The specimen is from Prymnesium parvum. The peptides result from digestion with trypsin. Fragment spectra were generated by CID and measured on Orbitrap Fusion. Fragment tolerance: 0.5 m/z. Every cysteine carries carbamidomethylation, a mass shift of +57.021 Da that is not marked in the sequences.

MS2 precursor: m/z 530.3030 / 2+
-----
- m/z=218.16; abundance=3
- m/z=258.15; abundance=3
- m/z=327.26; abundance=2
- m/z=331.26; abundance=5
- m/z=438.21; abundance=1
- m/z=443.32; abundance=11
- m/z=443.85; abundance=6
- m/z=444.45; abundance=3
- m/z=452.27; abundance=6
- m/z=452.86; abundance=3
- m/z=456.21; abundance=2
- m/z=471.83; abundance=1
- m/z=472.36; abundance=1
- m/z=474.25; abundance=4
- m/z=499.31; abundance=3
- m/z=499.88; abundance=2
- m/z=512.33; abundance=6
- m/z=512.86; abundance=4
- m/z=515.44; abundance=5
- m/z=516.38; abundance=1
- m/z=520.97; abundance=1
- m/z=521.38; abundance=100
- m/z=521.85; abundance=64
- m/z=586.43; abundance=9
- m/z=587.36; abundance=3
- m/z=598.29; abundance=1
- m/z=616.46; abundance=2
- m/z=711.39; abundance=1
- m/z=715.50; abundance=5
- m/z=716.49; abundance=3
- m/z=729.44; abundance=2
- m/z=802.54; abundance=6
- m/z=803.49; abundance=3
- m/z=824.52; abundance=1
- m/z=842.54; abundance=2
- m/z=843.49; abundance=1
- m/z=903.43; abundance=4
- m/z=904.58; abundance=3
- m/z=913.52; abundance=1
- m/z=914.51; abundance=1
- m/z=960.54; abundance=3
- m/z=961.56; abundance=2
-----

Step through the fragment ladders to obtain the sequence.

For precursor m/z 530.3030 and charge 2+: neutral mass 1058.591 Da.

y ladder as read from the C-terminus, with water plus a proton (19.018) as the base:
y2 218.16: +199.14 = a mass that would fit A + K/Q
y3 331.26: +113.10 = L/I
y5 515.44: +184.18 = a mass that would fit A + L/I, or P + S
y6 586.43: +70.99 = A
y7 715.50: +129.07 = E
y8 802.54: +87.04 = S
y10 960.54: +158.00 = a mass that would fit A + S, or G + T
From: last y ion; to: whole peptide (MH+); difference: 99.06 = V

b series, N-terminal end first, starting from the mass of a proton (1.007):
b ion 258.15: +257.14 = a mass that would fit A + W, or C(+57.02) + P, or E + K/Q, or R + T
b ion 474.25: +216.10 = a mass that would fit D + T, or E + S
b ion 729.44: +255.19 = a mass that would fit R + V
b ion 842.54: +113.10 = L/I
b ion 913.52: +70.98 = A
From the final b ion to the full peptide (MH+, water subtracted): 128.07 = K/Q

Sequence with mass gaps: V[gap 158.00]SEA[gap 184.18]LA(K/Q). Read L as L or I.

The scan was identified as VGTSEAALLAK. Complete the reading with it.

- GT: calculated 158.069, observed 158.00
- AL: calculated 184.121, observed 184.18
The peptide's calculated mass is 1058.597 Da.

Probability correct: 0.99
Peak identities: [(521.38, "parent-H2O^2"), (443.32, "y9-H2O^2"), (586.43, "y6"), (802.54, "y8"), (452.27, "y9^2"), (715.50, "y7"), (515.44, "y5"), (331.26, "y3"), (474.25, "b5"), (960.54, "y10"), (803.49, "y8 isotope"), (218.16, "y2"), (587.36, "y6 isotope"), (258.15, "b3"), (716.49, "y7 isotope"), (961.56, "y10 isotope"), (842.54, "b9"), (456.21, "b5-H2O"), (729.44, "b8"), (327.26, "b4-H2O"), (913.52, "b10"), (824.52, "b9-H2O"), (711.39, "b8-H2O"), (843.49, "b9 isotope"), (516.38, "y5 isotope"), (598.29, "b7-H2O")]